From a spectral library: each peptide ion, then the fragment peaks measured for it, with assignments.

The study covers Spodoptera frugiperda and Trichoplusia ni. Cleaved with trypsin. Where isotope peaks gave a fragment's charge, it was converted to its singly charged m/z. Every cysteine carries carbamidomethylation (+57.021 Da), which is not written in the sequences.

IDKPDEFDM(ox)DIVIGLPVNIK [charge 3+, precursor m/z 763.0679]
110.072	8	?
120.081	37	imm(F)
129.102	51	y1-H2O
130.087	10	y1-NH3
133.086	19	?
136.076	16	?
147.113	21	y1
171.113	8	internal IG
175.119	12	?
183.055	10	?
185.165	16	internal IV-CO
197.128	12	internal PV
200.140	8	?
201.124	16	a2
213.160	9	internal IV
215.139	9	?
226.119	11	?
229.119	12	b2
244.130	11	internal DK
263.070	13	internal DM(ox)
311.172	36	internal PVN
357.214	12	b3
372.159	12	?
374.240	25	y3
378.096	10	internal DM(ox)D
396.262	11	?
424.257	17	internal LPVN
570.361	100	y5
594.361	11	?
683.445	13	y6
740.467	69	y7
853.550	46	y8
866.289	19	?
952.619	28	y9
960.425	12	b8
994.380	11	?
1109.411	14	?
1158.498	10	b10-CH4SO
1222.494	62	b10
1307.584	14	?
Match confidence: high

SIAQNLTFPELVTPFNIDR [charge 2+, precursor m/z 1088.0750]
120.081	6	imm(F)
173.128	13	a2
175.119	20	y1
200.103	12	internal AQ
201.123	13	b2
227.102	3	internal PE
228.134	6	internal NL
243.109	7	internal QN
272.160	5	b3
290.146	4	y2
311.171	7	?
314.145	9	internal AQN
340.185	5	internal PEL
356.192	4	internal QNL
422.204	4	?
427.229	5	internal IAQN
496.250	4	b5-H2O
497.234	6	b5-NH3
514.261	4	b5
587.279	4	internal PFNID
609.334	3	b6-H2O
627.347	4	b6
675.342	4	?
693.356	4	?
744.366	6	y6-NH3
761.393	23	y6
818.413	4	?
857.446	4	b8-H2O
862.441	17	y7
961.509	9	y8
1074.593	10	y9
1171.628	5	?
1203.632	4	y10
1256.661	4	?
1283.665	4	y11-NH3
1300.689	100	y11
1384.643	4	?
1447.756	29	y12
1548.803	30	y13
1662.884	3	?
Match confidence: high

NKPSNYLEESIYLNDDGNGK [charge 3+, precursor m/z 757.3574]
129.102	40	y1-H2O
136.076	100	imm(Y)
185.165	93	?
204.134	18	y2
209.092	14	?
213.160	85	?
226.119	21	b2-NH3
243.144	12	b2
249.160	27	internal YL-CO
277.156	12	internal YL
310.103	10	?
328.114	11	?
328.186	26	?
375.199	33	y4
392.215	15	?
427.256	20	?
462.198	17	internal PSNY
490.226	24	y5
521.256	13	?
575.285	12	internal PSNYL
605.252	21	y6
620.325	11	?
687.307	10	b6-NH3
702.267	15	y7-NH3
704.333	40	b6
719.294	58	y7
815.352	11	y8-NH3
817.422	19	b7
832.394	61	?
833.378	23	?
919.435	15	?
946.462	17	b8
976.457	48	?
978.416	12	y9-NH3
995.442	58	y9
1089.542	15	?
1144.527	26	b10-H2O
1162.537	16	b10
1204.570	23	?
1303.637	19	?
Match confidence: high

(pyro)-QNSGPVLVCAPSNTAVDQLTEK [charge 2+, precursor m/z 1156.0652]
129.102	5	y1-H2O
147.113	5	y1
169.134	72	internal PV-CO
175.119	5	?
197.128	8	internal PV
226.155	10	?
310.212	9	internal PVL
313.187	9	?
352.125	14	b4-H2O
370.136	45	b4
377.204	12	y3
439.194	13	a5
467.187	29	b5
471.219	6	internal PSNTA
490.289	6	y4
520.248	8	?
521.237	9	?
538.262	83	a6
548.245	5	b6-H2O
549.230	11	b6-NH3
566.257	100	b6
570.289	7	internal PSNTAV
601.323	6	y5-NH3
618.347	18	y5
662.315	7	b7-NH3
679.342	38	b7
685.318	6	?
733.374	27	y6
778.409	8	b8
832.442	10	y7
903.476	9	y8
1084.519	8	?
1284.644	9	y12-H2O
1302.652	50	y12
1373.688	18	y13
1516.697	6	y14-NH3
1533.726	32	y14
1632.785	6	y15
1633.804	7	?
1745.881	7	y16
Match confidence: high

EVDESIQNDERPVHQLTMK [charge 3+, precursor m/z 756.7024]
110.071	12	imm(H)
129.102	19	y1-H2O
147.113	18	y1
173.128	12	?
175.119	23	?
183.113	64	?
201.123	100	a2
211.107	28	b2-H2O
217.082	11	internal ES
229.115	10	b2
245.076	37	internal DE
257.124	14	?
278.153	12	y2
314.098	22	internal DES-H2O
326.134	25	b3-H2O
328.198	15	?
332.107	16	internal DES
379.200	21	y3
492.286	11	y4
603.320	16	y5-NH3
702.390	10	?
739.350	16	?
740.334	14	?
771.363	15	?
817.413	17	?
930.500	10	?
976.460	9	?
1159.569	28	?
1217.604	12	?
1238.668	33	y10
1467.733	24	y12
1548.703	11	?
1578.769	26	y13-NH3
1595.792	33	y13
1708.875	23	y14
1744.819	10	?
1778.881	10	y15-NH3
1795.907	37	y15
1924.948	10	y16
2039.978	36	y17
Match confidence: high